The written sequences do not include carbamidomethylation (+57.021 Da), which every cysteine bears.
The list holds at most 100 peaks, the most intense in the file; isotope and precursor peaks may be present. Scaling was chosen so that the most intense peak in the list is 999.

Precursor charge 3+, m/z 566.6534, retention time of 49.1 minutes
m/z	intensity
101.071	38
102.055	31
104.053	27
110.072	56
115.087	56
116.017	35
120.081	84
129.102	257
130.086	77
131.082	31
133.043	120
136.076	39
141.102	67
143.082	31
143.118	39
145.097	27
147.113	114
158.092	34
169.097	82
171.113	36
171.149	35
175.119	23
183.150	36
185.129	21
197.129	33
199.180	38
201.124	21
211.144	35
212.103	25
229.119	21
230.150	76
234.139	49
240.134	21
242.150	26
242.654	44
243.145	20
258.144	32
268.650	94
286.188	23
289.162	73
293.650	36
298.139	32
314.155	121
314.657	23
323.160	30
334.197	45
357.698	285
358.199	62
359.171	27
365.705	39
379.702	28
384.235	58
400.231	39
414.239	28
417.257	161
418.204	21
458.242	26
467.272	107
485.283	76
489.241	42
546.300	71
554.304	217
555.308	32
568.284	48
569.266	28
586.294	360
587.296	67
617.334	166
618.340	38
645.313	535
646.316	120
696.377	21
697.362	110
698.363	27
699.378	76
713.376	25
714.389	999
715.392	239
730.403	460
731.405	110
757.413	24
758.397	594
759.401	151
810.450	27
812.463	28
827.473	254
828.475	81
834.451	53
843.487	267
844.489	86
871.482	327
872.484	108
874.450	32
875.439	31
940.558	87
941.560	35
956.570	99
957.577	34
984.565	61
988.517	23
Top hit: RAGVTCIILPAENRK - 99%
Calculated monoisotopic mass: 1696.9407 Da
Precursor mass error: -1.3 ppm
Backbone bonds with an ion: 10 of 14
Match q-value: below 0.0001
Protein match: Lon protease homolog, mitochondrial (Lonp1, Q8CGK3)
Residues: 893-907
Taxon: Mus musculus
Labelled peaks: 147.113 (y1+ +K); 417.257 (y3+ +NR); 546.300 (y4+ +E); 617.334 (y5+ +A); 714.389 (y6+ +P); 357.698 (y6++); 827.473 (y7+ +L); 414.239 (y7++); 940.558 (y8+ +I); 384.235 (b4+); 485.283 (b5+ +T); 243.145 (b5++); 645.313 (b6+ +C); 323.160 (b6++); 758.397 (b7+ +I); 379.702 (b7++); 871.482 (b8+ +I); 984.565 (b9+ +L); 129.102 (y1-H2O+); 130.086 (y1-NH3+); 286.188 (y2-NH3+); 400.231 (y3-NH3+); 696.377 (y6-H2O+); 697.362 (y6-NH3+); 810.450 (y7-NH3+); 467.272 (b5-H2O+); 234.139 (b5-H2O++); 314.155 (b6-H2O++); 730.403 (a7+); 843.487 (a8+); 956.570 (a9+); 141.102 (internal PA-CO); 169.097 (internal PA); 183.150 (internal LP-CO); 201.124 (internal VT); 211.144 (internal LP); 240.134 (internal GVT-H2O); 258.144 (internal GVT); 298.139 (internal PAE); 568.284 (internal PAENR); 102.055 (immonium E); 133.043 (immonium C(cam)); 314.657 (b6-H2O++ isotope); 358.199 (y6++ isotope); 618.340 (y5+ isotope); 646.316 (b6+ isotope); 698.363 (y6-NH3+ isotope); 715.392 (y6+ isotope); 731.405 (a7+ isotope); 759.401 (b7+ isotope); 828.475 (y7+ isotope); 844.489 (a8+ isotope); 872.484 (b8+ isotope); 941.560 (y8+ isotope); 957.577 (a9+ isotope)

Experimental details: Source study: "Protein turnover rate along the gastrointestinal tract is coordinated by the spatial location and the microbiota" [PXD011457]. The analysed material came from Mus musculus. Sample conditions: fraction: SAX fraction pH 11. The sample was digested using trypsin. The technique used to fragment the peptides was HCD.